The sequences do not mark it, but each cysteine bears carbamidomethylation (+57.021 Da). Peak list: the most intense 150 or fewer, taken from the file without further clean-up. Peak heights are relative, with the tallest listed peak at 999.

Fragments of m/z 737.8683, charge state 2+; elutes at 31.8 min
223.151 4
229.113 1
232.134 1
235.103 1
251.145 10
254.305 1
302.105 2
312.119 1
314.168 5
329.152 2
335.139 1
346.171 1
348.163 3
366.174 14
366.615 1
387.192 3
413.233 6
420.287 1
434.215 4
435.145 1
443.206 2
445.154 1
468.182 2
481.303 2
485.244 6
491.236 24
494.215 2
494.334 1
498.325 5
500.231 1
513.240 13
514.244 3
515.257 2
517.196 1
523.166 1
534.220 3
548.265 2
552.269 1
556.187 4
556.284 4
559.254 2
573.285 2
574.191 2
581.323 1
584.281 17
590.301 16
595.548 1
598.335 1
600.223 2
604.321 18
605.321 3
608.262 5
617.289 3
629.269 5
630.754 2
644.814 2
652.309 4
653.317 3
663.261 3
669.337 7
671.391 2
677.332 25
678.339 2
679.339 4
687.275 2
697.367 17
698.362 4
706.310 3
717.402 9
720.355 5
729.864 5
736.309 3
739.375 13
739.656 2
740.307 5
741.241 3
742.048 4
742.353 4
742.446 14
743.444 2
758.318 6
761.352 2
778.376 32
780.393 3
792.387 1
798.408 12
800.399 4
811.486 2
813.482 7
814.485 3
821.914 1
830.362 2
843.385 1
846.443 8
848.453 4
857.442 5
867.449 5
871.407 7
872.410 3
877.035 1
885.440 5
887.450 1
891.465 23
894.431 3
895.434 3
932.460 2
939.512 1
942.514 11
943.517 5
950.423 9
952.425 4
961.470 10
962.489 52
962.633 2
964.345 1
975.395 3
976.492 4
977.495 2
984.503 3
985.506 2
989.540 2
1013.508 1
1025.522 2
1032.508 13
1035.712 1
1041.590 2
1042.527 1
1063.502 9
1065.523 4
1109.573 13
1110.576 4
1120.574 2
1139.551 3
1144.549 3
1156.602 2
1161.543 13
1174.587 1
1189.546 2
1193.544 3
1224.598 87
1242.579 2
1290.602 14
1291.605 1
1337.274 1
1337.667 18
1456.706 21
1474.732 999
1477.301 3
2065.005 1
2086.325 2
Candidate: ALEEADELIGQMR (strong)
Calculated mass: 1473.7133 Da
Precursor mass error: +5.9 ppm
Cleavages seen: 9 of 12
Protein's organism: Periconia digitata
Observed mass: 1473.722 Da
Residues whose order the peaks leave open: A1-L2, Q11-R13
Fragment assignments: 314.17 (b3) | 434.22 (y3) | 443.21 (b4) | 491.24 (y4) | 604.32 (y5) | 605.32 (y5 13C) | 629.27 (b6) | 717.40 (y6) | 740.31 (b7-H2O) | 758.32 (b7) | 846.44 (y7) | 871.41 (b8) | 872.41 (b8 13C) | 961.47 (y8) | 1032.51 (y9) | 1161.54 (y10) | 1290.60 (y11) | 1291.61 (y11 13C)
Further peaks fit a co-eluting peptide: HIDFALTSPFGGGR, 2+, precursor 737.88. Ions: 366.17 (b3) | 513.24 (b4) | 584.28 (b5) | 590.30 (y6) | 677.33 (y7) | 697.37 (b6) | 778.38 (y8) | 798.41 (b7) | 885.44 (b8) | 891.47 (y9) | 1109.57 (y11) | 1224.60 (y12)

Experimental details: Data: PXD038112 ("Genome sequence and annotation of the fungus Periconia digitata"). The biological source of the sample is Periconia digitata. Protease: trypsin. What were the spectra measured on? timsTOF Pro.